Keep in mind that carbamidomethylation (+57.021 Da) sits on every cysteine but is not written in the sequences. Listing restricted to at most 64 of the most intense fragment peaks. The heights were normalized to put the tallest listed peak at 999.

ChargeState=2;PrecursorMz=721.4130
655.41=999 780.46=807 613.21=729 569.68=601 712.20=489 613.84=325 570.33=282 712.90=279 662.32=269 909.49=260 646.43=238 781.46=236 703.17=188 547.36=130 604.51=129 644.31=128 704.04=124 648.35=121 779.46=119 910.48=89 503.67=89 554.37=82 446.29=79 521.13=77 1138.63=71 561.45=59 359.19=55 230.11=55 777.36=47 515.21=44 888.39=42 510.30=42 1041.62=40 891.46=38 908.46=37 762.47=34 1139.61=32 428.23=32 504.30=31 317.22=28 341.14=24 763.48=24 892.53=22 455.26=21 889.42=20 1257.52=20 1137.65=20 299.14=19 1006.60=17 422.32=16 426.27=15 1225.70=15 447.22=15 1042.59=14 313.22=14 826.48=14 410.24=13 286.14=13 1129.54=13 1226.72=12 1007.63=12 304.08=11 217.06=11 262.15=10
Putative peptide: SESPK[+4.0251]EPEQLR[+6.0201]K[+4.0251]
Match confidence: 0.99
Modifications: a SILAC label on K5, a heavy SILAC label on R11 and a SILAC label on K12
Elemental formula: C54[13C]6H94[2H]8N18O22
Error: -0.3 ppm
Matched intensity: 57%
Bond coverage: 9 of 11
Measured neutral mass: 1440.811 Da
Order not shown by the fragments: S1-E2, P7-E8
Ions assigned:
655.41=999(?) 780.46=807(y6) 613.21=729(y10²⁺) 569.68=601(y9²⁺) 712.20=489(p-H2O²⁺) 613.84=325(?) 570.33=282(?) 712.90=279(?) 662.32=269(b6) 909.49=260(y7) 646.43=238(b11²⁺) 781.46=236(y6 13C) 703.17=188(?) 547.36=130(?) 604.51=129(y10-H2O²⁺) 644.31=128(b6-H2O) 704.04=124(?) 648.35=121(?) 779.46=119(?) 910.48=89(y7 13C) 503.67=89(?) 554.37=82(y4) 446.29=79(y7-H2O²⁺) 521.13=77(?) 1138.63=71(y9) 561.45=59(?) 359.19=55(?) 230.11=55(?) 777.36=47(?) 515.21=44(b5-H2O) 888.39=42(b8) 510.30=42(?) 1041.62=40(y8) 891.46=38(y7-H2O) 908.46=37(?) 762.47=34(y6-H2O) 1139.61=32(y9 13C) 428.23=32(?) 504.30=31(?) 317.22=28(?) 341.14=24(?) 763.48=24(?) 892.53=22(?) 455.26=21(y7²⁺) 889.42=20(b8 13C) 1257.52=20(?) 1137.65=20(?) 299.14=19(?) 1006.60=17(?) 422.32=16(?) 426.27=15(y3) 1225.70=15(?) 447.22=15(?) 1042.59=14(y8 13C) 313.22=14(y2) 826.48=14(?) 410.24=13(?) 286.14=13(?) 1129.54=13(b10) 1226.72=12(?) 1007.63=12(?) 304.08=11(b3) 217.06=11(b2) 262.15=10(?)

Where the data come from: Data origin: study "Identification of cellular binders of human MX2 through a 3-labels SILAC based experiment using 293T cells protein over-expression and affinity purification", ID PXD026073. Species sampled: Homo sapiens. Experimental condition: strain: 293T; material: cell lysate; extract: streptavidin affinity purification. Digestion of the proteins employed trypsin. Instrument: LTQ Orbitrap Velos. Fragments were measured at unit resolution, so match them within 0.5 m/z.